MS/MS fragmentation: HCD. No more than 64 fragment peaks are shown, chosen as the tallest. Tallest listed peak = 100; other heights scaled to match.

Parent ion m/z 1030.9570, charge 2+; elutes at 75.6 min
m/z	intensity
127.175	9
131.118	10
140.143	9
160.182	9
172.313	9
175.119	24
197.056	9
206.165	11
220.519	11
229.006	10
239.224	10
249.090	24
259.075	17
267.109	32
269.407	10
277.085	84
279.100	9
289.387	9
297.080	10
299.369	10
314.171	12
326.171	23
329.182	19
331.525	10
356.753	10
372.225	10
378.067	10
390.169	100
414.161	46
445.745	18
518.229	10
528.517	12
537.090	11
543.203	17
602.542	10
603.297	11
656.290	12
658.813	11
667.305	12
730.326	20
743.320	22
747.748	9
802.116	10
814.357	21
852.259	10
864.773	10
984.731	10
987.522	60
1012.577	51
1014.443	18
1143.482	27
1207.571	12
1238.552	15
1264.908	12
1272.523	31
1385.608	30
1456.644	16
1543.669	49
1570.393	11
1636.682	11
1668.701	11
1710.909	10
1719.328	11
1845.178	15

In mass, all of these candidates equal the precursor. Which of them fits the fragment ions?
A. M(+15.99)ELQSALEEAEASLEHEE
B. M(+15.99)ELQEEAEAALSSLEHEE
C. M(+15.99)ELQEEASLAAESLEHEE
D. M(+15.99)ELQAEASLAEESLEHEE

A, sequence M(+15.99)ELQSALEEAEASLEHEE. Matches (b and y ions) = 14 for A, 8 for B, 9 for C and 8 for D.

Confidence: near certain
Ion assignments: 249.090 -> a2; 259.075 -> b2-H2O; 267.109 -> internal-EH; 277.085 -> b2; 314.171 -> internal-ALE; 326.171 -> b3-CH4SO; 329.182 -> internal-LQS; 390.169 -> b3; 414.161 -> y3; 518.229 -> b4; 543.203 -> y4; 656.290 -> y5; 743.320 -> y6; 814.357 -> y7; 1014.443 -> y9; 1143.482 -> y10; 1272.523 -> y11; 1385.608 -> y12; 1456.644 -> y13; 1543.669 -> y14